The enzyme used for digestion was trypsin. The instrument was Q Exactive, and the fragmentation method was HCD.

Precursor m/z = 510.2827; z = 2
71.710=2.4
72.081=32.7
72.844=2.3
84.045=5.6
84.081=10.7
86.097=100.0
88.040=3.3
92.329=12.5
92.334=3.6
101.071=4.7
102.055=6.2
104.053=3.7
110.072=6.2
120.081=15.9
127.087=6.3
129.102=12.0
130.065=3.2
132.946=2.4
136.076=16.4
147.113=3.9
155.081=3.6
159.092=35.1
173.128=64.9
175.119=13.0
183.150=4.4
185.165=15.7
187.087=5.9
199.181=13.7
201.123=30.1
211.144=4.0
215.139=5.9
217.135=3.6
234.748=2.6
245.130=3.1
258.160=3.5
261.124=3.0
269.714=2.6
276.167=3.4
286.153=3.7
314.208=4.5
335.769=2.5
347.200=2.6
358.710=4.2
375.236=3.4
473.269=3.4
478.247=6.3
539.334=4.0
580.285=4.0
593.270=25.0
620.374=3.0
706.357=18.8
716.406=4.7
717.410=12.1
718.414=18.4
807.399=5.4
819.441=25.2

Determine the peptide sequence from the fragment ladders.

At charge 2+, a precursor m/z of 510.2827 gives a neutral mass of 1018.551 Da.

y ladder, read from the C-terminal end, beginning with water plus a proton (19.018):
y1 175.119: +156.101 = R
y2 276.167: +101.048 = T
y3 347.200: +71.033 = A
y4 478.247: +131.047 = M
y5 593.270: +115.023 = D
y6 706.357: +113.087 = L/I
y7 819.441: +113.084 = L/I
Intact peptide (MH+) less the final y ion: 200.12 = a gap (could be L/I + S, or T + V, in either order)

b series | from N-terminus | start H+ (1.007):
b2 201.123: +200.116 = a gap (could be L/I + S, or T + V, in either order)
b3 314.208: +113.085 = L/I

The steps fix <gap 200.116>LLDMATR, where a mass stands for residues that they leave open. Read L as L or I.

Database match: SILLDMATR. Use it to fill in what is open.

200.116: SI, 200.116 by calculation
The whole peptide comes to 1018.548 Da, against 1018.551 measured.

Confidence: 99%
Fragment matches:
* 86.10 = immonium L/I
* 88.04 = immonium D
* 104.05 = immonium M
* 173.13 = a2+
* 175.12 = y1+
* 201.12 = b2+
* 258.16 = y2-H2O+
* 276.17 = y2+
* 314.21 = b3+
* 347.20 = y3+
* 478.25 = y4+
* 593.27 = y5+
* 706.36 = y6+
* 819.44 = y7+